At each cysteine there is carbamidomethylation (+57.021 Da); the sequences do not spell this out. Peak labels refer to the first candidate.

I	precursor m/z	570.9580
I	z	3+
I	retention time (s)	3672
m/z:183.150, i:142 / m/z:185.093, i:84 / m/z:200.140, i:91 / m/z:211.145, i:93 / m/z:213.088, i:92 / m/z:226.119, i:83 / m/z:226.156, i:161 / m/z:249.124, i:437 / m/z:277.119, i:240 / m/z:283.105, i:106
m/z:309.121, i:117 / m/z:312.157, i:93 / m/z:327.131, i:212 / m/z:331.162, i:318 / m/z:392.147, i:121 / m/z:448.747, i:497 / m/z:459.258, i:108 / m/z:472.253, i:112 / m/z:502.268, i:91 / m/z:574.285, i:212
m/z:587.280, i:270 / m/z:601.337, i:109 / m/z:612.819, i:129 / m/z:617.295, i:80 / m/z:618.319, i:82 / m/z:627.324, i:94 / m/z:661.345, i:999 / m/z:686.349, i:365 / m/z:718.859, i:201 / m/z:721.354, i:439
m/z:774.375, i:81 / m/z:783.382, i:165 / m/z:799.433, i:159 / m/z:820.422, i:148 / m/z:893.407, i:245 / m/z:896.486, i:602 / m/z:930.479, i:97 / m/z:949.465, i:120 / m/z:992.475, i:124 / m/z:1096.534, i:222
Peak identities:
896.49,y8
448.75,y8++
686.35,y6
587.28,y5
327.13,b3-H2O
799.43,y7
472.25,y4
627.32,y11++
213.09,b2-H2O
618.32,y11-H2O++
Candidates:
* ETNLES[Formyl]LPLVDTHSK: 0.40
* other: 0.60
Observed mass: 1709.852 Da

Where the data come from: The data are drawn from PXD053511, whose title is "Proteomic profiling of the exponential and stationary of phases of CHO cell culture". Sample from Cricetulus griseus. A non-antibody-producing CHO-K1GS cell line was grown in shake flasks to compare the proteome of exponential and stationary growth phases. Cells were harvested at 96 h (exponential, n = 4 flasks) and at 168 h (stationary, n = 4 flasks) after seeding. Cells treated briefly with cycloheximide, pelleted, RIPA lysis with sonication, semi-automated SP3 tryptic digestion; nano-LC C18 (50 cm PepMap) 140 min gradient, Orbitrap Eclipse positive-mode DDA with HCD, Orbitrap MS2. Recorded for this sample: strain: CHO-K1GS (non-antibody producing); material: cell pellet; medium: CD FortiCHO with 4 mM L-glutamine; treatment: cycloheximide before harvest; dose: 100 µg/ml for 5 min; time: 96 h (exponential phase). The protease used was trypsin. Spectra were recorded on Orbitrap Eclipse using HCD fragmentation.